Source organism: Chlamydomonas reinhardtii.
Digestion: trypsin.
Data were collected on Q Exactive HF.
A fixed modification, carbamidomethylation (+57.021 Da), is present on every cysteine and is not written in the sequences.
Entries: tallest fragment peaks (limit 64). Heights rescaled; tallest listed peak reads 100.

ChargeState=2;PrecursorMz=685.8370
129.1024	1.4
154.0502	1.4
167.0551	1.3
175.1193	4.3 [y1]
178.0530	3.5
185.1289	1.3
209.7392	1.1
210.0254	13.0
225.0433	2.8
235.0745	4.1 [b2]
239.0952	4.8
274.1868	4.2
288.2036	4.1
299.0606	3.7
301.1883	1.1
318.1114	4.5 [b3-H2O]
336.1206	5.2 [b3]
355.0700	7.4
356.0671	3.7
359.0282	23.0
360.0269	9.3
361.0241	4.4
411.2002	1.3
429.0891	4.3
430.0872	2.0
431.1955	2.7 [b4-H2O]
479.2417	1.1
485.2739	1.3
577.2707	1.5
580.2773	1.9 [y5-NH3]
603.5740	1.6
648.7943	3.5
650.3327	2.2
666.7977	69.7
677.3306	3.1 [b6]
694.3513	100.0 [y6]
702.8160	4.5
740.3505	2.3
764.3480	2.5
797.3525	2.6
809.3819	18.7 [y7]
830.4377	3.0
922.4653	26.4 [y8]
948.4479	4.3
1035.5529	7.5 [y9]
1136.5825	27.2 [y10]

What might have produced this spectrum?
SM(ox)TLLDPTYASR
Estimated probability: 0.99
Other candidates: none

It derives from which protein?
dolichyl-diphosphooligosaccharide--protein glycotransferase (CHLRE_09g387245v5, A0A2K3DDT9), residues 326 to 337.